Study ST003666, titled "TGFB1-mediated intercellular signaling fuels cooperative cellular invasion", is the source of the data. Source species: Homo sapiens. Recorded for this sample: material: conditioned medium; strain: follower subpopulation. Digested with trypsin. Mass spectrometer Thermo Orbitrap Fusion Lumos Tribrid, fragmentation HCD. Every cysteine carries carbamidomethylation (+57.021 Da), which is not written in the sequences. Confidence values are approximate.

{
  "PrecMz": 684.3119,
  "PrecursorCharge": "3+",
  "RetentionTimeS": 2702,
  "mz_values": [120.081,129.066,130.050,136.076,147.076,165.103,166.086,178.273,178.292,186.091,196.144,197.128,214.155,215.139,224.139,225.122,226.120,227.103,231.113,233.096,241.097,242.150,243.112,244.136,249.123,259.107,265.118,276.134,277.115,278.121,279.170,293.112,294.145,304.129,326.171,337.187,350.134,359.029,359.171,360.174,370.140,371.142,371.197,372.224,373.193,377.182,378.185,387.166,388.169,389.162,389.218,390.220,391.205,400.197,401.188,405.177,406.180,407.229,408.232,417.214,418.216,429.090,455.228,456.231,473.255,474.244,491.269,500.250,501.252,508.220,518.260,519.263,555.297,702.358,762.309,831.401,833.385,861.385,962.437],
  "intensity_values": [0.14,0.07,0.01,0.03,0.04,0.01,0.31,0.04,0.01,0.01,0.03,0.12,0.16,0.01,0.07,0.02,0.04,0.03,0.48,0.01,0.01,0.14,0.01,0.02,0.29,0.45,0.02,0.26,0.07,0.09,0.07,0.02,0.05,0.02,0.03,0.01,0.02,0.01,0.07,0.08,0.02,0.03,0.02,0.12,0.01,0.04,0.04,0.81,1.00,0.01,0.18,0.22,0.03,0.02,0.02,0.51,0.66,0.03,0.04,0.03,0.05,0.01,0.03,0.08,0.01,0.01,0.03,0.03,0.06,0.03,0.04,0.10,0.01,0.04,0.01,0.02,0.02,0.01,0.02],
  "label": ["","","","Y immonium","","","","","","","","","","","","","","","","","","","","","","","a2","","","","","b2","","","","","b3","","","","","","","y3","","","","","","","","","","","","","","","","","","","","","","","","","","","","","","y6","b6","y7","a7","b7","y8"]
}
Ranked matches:
1. YEGWPEVVEMEGCIPQK - highly likely, 90%
Mods: only the fixed ones | Elemental formula: C91H135N21O29S2 | Calculated mass: 2049.9176 Da | Mass error: -1.8 ppm | Matched intensity: 4% | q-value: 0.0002 | Taxon: Homo sapiens | Precursor neutral mass: 2049.914 Da | Residues the ladder does not order: Y1-E2, W4-E6, V8-E9, G12-I14, P15-K17